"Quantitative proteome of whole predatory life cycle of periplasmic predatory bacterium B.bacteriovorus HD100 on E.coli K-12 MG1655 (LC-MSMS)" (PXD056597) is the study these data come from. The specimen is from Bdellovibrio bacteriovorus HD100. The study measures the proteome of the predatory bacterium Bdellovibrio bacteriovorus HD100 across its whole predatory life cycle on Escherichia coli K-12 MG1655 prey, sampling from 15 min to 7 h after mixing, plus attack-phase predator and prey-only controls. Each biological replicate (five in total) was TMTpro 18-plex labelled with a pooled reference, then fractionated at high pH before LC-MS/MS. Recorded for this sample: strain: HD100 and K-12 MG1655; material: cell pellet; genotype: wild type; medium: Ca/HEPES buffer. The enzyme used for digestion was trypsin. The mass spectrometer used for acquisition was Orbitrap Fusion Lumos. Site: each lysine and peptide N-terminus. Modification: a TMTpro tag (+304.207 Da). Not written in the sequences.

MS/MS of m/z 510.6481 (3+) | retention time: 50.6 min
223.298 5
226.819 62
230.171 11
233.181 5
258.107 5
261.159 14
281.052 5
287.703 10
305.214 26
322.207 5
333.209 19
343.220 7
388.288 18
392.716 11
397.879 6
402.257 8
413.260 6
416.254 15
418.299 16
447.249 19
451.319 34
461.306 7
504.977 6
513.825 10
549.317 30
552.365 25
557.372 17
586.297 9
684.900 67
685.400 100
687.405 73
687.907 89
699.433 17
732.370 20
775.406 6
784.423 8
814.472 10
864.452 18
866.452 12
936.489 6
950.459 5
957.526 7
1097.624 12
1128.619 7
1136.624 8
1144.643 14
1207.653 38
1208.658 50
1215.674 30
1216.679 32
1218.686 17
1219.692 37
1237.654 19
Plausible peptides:
- LRQEFTK	90%
Elemental formula: C57[13C]14H118N14[15N]4O18
Precursor error: +0.1 ppm
Bond coverage: 5 of 6
From protein: Protein containing CheY-like receiver (Bd2469, Q6MKD1)
Order taken from the database: Q3-E4
Annotation:
223.298 5 ?
226.819 62 ?
230.171 11 ?
233.181 5 ?
258.107 5 ?
261.159 14 ?
281.052 5 ?
287.703 10 b2^2
305.214 26 intact tag
322.207 5 ?
333.209 19 ?
343.220 7 b3-17^2
388.288 18 ?
392.716 11 ?
397.879 6 ?
402.257 8 ?
413.260 6 ?
416.254 15 b4^2
418.299 16 b1
447.249 19 ?
451.319 34 y1
461.306 7 ?
504.977 6 precursor-17^3
513.825 10 ?
549.317 30 ?
552.365 25 y2
557.372 17 b2-17
586.297 9 ?
684.900 67 ?
685.400 100 ?
687.405 73 ?
687.907 89 ?
699.433 17 y3
732.370 20 ?
775.406 6 ?
784.423 8 ?
814.472 10 b4-17
864.452 18 ?
866.452 12 ?
936.489 6 ?
950.459 5 ?
957.526 7 ?
1097.624 12 ?
1128.619 7 ?
1136.624 8 ?
1144.643 14 ?
1207.653 38 ?
1208.658 50 ?
1215.674 30 ?
1216.679 32 ?
1218.686 17 ?
1219.692 37 ?
1237.654 19 ?